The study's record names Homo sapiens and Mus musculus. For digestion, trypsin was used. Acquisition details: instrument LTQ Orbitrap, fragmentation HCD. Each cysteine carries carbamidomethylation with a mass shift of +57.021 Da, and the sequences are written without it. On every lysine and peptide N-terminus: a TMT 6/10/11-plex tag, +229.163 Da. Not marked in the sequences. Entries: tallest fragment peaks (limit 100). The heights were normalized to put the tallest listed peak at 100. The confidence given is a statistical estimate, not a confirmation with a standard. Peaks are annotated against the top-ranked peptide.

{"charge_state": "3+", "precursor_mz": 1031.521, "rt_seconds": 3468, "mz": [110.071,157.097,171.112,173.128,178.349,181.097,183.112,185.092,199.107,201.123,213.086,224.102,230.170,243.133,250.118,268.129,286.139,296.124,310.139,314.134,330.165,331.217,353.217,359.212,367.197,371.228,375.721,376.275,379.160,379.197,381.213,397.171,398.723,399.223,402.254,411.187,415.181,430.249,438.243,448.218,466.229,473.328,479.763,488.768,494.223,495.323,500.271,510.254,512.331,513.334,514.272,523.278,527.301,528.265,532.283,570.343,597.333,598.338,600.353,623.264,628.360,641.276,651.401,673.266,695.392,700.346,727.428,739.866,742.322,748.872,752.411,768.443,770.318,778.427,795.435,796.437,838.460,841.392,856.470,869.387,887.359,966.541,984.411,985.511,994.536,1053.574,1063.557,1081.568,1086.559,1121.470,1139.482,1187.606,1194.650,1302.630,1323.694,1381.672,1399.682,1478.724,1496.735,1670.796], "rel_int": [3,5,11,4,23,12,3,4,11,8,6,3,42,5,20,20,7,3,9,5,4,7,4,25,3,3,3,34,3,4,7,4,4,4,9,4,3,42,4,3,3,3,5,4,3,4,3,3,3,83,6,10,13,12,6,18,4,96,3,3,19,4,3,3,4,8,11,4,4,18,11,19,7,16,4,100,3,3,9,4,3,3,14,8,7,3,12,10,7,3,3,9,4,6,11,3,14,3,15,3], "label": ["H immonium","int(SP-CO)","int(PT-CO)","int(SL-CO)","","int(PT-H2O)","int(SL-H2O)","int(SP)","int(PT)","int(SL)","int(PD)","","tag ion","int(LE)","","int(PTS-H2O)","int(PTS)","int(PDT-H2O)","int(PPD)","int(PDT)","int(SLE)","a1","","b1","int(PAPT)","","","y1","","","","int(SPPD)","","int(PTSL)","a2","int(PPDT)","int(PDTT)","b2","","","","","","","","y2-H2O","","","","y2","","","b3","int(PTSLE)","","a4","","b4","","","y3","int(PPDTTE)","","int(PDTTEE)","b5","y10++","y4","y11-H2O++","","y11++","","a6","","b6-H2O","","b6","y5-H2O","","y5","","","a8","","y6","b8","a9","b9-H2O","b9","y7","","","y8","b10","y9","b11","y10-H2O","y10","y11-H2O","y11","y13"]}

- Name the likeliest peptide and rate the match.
  EAPAPTPTSLEVSSPPDTTEEVDHK, probability 99%

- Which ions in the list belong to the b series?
  b1, b2, b3, b4, b5, b6, b8, b9, b10 and b11.

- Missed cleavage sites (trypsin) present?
  No.

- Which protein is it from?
  Na(+)/H(+) exchange regulatory cofactor NHE-RF3 (PDZK1, Q5T2W1, Homo sapiens), residues 351 to 375.

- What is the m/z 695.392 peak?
  m/z 695.392 corresponds to b5, i.e. the first 5 residues (EAPAP), charge 1+.